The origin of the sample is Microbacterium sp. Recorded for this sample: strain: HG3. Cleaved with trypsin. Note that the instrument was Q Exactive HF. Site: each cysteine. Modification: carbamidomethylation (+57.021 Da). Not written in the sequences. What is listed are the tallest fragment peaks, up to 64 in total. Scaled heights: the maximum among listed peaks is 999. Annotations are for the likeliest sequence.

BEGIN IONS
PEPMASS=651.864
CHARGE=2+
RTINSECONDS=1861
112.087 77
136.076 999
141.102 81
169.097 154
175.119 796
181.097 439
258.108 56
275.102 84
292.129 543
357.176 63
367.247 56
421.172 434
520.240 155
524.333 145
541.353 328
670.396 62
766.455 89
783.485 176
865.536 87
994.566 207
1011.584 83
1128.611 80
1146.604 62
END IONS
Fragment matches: {"112.087": "immonium R-NH3", "136.076": "immonium Y", "175.119": "y1+", "258.108": "int. QE", "275.102": "b2-NH3+", "292.129": "b2+", "357.176": "int. QEV", "367.247": "int. PLR", "421.172": "b3+", "520.240": "b4+", "524.333": "y4-NH3+", "541.353": "y4+", "670.396": "y5+", "766.455": "y6-NH3+", "783.485": "y6+", "865.536": "y7-NH3+", "994.566": "y8-NH3+", "1011.584": "y8+", "1128.611": "b9+"}
Leading candidate: YQEVIEPLRR
Conf.: high
Could also be: n/a
Modified residues: none | Theoretical neutral mass: 1301.7092 Da | Matched intensity: 86% | Bonds covered: 6 of 9 | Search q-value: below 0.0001 | Observed mass: 1301.713 Da | Residues whose order the peaks leave open: Y1-Q2, P7-R9